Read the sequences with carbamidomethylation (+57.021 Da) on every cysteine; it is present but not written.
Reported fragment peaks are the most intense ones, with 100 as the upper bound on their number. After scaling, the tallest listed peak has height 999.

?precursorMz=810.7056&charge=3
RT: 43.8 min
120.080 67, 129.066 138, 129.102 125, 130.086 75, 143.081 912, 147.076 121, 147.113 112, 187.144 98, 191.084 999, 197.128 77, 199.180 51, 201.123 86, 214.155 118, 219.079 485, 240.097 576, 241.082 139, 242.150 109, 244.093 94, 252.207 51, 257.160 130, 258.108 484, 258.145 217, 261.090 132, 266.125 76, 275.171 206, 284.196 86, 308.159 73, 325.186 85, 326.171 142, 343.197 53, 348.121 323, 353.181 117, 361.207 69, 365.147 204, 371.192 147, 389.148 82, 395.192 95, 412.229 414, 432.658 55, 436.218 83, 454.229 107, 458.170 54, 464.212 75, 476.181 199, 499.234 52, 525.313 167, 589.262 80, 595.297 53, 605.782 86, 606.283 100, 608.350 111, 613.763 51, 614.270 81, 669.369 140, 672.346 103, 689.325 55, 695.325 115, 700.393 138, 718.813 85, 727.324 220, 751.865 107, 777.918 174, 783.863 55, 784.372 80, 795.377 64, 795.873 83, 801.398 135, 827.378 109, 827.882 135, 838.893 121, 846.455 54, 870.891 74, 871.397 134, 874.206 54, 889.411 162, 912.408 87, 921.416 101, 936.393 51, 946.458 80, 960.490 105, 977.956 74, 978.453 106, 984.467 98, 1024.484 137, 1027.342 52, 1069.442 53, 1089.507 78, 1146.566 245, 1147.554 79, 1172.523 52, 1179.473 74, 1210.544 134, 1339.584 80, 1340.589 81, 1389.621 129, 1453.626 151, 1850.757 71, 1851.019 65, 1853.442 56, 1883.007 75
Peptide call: SMEQLTSSLNEGENTHM[+15.9949]IHQK
Confidence: 99%
Mods: oxidation on M17; Calculated monoisotopic mass: 2429.0951 Da; Share of listed intensity explained: 53%; Bonds covered: 16 of 20; From protein: Elongation factor-like GTPase 1 (EFL1, Q7Z2Z2); Order taken from the database: S1-M2, G12-E13, N14-H16
Fragment annotation:
- 191.084: a2
- 219.079: b2
- 412.229: y3
- 348.121: b3
- 1146.566: y10-CH4SO
- 727.324: y12²⁺
- 258.145: y2-NH3
- 275.171: y2
- 476.181: b4
- 525.313: y4
- 1453.626: y12
- 371.192: int(EQL)
- 1024.484: y8
- 827.882: y14²⁺+i
- 871.397: y15²⁺+i
- 1210.544: y10
- 257.160: y2-H2O
- 129.102: y1-H2O
- 838.893: y15-CH4SO²⁺
- 353.181: int(EQL-H2O)
- 695.325: y12-CH4SO²⁺
- 147.113: y1
- 608.350: y5-CH4SO
- 827.378: y14²⁺
- 751.865: y13-CH4SO²⁺
- 978.453: y17²⁺+i
- 960.490: y8-CH4SO
- 672.346: y5
- 921.416: y16²⁺
- 606.283: y10²⁺+i
- 912.408: y16-H2O²⁺
- 605.782: y10²⁺
- 718.813: y12-NH3²⁺
- 325.186: int(QLT-H2O)
- 795.873: y14-CH4SO²⁺+i
- 389.148: int(MEQ)
- 1340.589: y11+i
- 1339.584: y11
- 589.262: b5
- 130.086: y1-NH3
- 977.956: y17²⁺
- 870.891: y15²⁺
- 795.377: y14-CH4SO²⁺
- 783.863: y13²⁺
- 846.455: y7-CH4SO
- 458.170: b4-H2O
- 343.197: int(QLT)
- 1069.442: b19-H2O²⁺
- 499.234: int(THM[+15.9949]I)

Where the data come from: The biological source of the sample is Homo sapiens. The sample: clinical group: histologically normal; time: adult; material: B cells; extract: basic reversed-phase peptide fractionation; method: basic reversed-phase fractionation, LTQ Orbitrap Elite; fraction: 07. The digesting enzyme was trypsin. The method of fragmentation was HCD.